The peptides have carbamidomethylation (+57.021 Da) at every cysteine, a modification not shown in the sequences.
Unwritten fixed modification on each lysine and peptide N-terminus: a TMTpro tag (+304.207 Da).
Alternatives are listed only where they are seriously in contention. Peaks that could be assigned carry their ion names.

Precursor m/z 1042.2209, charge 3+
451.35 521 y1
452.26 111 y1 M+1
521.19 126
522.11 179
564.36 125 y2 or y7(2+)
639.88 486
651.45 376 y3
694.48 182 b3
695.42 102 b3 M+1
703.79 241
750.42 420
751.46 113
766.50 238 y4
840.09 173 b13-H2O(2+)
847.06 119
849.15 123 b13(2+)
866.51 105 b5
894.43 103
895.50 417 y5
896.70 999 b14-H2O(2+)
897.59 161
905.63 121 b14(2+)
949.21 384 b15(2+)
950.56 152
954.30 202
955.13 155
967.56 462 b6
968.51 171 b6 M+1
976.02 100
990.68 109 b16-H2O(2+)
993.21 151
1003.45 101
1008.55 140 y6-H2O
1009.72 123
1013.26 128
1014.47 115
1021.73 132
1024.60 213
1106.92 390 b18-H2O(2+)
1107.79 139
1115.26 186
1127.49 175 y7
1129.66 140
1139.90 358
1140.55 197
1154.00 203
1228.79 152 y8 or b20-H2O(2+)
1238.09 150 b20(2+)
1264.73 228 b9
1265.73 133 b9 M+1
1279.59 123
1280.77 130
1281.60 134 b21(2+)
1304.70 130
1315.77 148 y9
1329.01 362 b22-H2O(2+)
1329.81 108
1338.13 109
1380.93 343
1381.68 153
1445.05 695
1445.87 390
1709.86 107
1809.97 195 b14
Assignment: EFIATTPSITTETISTTMEN(deam)SLK - 0.98
Modified residues: deamidation on N20; Chemical formula: C124[13C]14H228N26[15N]4O48S; Precursor error: +0.5 ppm; Share of listed intensity explained: 50%; Backbone bonds with an ion: 13 of 22; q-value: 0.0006; Protein: Band 4.1-like protein 1 (EPB41L1, Q9H4G0)

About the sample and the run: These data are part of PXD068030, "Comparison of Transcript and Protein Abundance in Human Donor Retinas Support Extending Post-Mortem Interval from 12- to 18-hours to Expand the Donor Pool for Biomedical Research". The sample material stems from Homo sapiens. Sample details: material: retina (macular punch inferior to fovea); mixed in multiplex: post-mortem interval 12 h and 18 h, 7 donors; fraction: high pH fraction 27% acetonitrile. The protein sample was treated with trypsin for digestion. Measured on Orbitrap Eclipse (CID). Fragment m/z values are accurate only to about 0.5.